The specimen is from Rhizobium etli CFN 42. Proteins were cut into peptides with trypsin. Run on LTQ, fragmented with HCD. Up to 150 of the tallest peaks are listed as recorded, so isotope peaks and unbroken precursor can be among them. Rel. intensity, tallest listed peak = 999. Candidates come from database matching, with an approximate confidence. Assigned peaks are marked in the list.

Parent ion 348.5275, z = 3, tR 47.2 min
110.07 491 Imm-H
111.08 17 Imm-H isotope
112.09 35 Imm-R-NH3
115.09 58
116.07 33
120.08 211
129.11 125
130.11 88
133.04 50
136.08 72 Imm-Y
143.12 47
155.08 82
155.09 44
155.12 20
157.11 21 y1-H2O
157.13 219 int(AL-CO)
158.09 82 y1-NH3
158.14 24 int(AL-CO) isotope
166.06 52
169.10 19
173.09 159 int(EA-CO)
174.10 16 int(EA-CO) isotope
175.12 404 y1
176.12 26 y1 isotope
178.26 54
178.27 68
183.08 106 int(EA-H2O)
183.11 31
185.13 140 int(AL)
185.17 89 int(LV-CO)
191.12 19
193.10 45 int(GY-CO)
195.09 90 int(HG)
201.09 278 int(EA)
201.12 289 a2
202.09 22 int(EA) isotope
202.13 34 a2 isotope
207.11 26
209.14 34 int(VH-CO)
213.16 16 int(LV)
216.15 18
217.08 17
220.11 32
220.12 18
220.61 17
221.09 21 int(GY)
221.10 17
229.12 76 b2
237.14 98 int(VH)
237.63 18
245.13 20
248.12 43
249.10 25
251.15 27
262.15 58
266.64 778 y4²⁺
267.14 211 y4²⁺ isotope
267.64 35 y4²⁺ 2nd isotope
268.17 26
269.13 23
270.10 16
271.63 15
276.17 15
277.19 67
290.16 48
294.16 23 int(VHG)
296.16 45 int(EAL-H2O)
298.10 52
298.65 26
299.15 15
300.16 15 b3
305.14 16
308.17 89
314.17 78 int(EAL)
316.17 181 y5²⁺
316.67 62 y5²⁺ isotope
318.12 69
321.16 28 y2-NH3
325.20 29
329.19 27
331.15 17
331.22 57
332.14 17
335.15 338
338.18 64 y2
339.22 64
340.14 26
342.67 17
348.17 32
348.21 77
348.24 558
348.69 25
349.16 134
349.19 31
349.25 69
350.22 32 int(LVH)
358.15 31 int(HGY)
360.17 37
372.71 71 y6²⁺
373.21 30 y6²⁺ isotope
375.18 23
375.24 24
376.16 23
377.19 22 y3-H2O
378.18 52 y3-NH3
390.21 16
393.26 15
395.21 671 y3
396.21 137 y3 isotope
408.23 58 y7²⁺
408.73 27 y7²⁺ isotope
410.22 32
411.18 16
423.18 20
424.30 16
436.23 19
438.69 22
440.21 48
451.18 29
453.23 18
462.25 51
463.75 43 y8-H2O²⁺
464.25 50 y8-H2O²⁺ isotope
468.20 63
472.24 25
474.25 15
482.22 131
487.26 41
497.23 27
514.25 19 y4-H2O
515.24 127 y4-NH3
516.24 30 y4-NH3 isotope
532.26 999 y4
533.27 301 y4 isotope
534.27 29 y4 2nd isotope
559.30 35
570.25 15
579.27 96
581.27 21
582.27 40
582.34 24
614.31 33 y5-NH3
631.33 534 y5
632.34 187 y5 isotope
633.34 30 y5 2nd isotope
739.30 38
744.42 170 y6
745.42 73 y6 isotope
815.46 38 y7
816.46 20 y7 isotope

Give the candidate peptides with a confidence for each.
VEALVHGYR
Conf.: 99%
Likely interfering peptide: GLHC[+57.0215]PFC[+57.0215]R [z=3] - b3 at 308.17, y2 at 335.15, b4 at 468.20, y3 at 482.22, y4 at 579.27, y5 at 739.30